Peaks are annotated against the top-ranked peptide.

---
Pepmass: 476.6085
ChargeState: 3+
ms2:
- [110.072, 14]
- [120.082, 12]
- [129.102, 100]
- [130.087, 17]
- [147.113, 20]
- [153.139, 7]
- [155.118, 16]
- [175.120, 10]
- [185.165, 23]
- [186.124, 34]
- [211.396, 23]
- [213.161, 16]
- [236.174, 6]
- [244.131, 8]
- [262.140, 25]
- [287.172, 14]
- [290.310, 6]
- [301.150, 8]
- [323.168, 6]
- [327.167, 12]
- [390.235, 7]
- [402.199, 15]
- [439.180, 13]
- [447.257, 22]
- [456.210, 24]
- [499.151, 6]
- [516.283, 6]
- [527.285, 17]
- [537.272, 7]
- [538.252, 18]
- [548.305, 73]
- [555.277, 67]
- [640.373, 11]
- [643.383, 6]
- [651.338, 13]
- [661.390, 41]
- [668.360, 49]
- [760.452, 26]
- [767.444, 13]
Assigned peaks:
- 129.102: y1-H2O
- 130.087: y1-NH3
- 147.113: y1
- 155.118: b1
- 185.165: internal-VI-CO
- 186.124: internal-GK
- 213.161: internal-VI
- 244.131: y2-H2O
- 262.140: y2
- 287.172: internal-TGK
- 301.150: internal-GKD
- 327.167: b3
- 390.235: y3
- 402.199: internal-TGKD
- 439.180: b4-NH3
- 447.257: y4
- 456.210: b4
- 527.285: a5
- 537.272: b5-H2O
- 538.252: b5-NH3
- 548.305: y5
- 555.277: b5
- 643.383: y6-H2O
- 651.338: b6-NH3
- 661.390: y6
- 668.360: b6
- 760.452: y7
Ranking:
1. (+26)-KGDEVIVLTGKDK (confidence 0.90)
Mods: an acetaldehyde adduct on the N-terminus
Theoretical neutral mass: 1426.8031 Da
Error: +0.4 ppm
Bond coverage: 11 of 12
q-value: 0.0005
Protein: Large ribosomal subunit protein uL24 (rplX, Q0K630)
Position in protein: 6-18
Taxon: Cupriavidus necator
Measured neutral mass: 1426.804 Da

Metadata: Sample species: Cupriavidus necator H16. The sample: strain: Re2058/pCB113 (derived from H16); material: promoter pull-down eluate from crude protein extract; medium: mineral salts medium with canola oil and urea; treatment: promoter DNA pull-down. The enzyme used for digestion was trypsin. Acquired on Q Exactive HF. The peak lists were processed by MaxQuant, which moves fragments of known charge to their 1+ m/z.